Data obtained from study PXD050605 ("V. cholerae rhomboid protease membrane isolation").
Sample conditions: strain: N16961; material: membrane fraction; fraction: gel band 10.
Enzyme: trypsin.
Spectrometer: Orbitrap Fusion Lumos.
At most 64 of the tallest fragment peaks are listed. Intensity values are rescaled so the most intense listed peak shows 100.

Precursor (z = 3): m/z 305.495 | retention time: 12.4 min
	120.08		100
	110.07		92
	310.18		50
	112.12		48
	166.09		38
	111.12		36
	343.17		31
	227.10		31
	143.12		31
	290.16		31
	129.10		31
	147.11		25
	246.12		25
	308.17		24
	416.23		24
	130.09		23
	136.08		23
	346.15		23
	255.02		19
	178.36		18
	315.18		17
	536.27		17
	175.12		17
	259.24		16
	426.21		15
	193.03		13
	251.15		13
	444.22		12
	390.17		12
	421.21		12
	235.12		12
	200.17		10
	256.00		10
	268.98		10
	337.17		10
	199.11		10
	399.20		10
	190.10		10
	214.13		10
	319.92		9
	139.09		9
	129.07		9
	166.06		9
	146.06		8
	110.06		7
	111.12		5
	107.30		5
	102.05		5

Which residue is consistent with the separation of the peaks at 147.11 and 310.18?
Subtraction gives 163.07, which matches the residue mass of tyrosine (Y) (163.06).

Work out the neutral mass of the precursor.
Take the m/z, subtract 1.00728, multiply what remains by 3, and you get 913.463 Da.

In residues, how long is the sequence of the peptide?
Peptide length = 8 residues.

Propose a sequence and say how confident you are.
AGIHPEYK (prob. 0.98)

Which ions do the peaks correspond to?
147.11 = y1 +K | 310.18 = y2 +Y | 536.27 = y4 +PE | 337.17 = y5^2 +H | 129.07 = b2 +AG | 129.10 = y1-18 | 130.09 = y1-17 | 421.21 = y3-18 | 308.17 = GIH internal | 390.17 = PEY internal | 102.05 = immonium E | 110.07 = immonium H | 136.08 = immonium Y

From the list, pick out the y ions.
y1, y2, y4 and y5.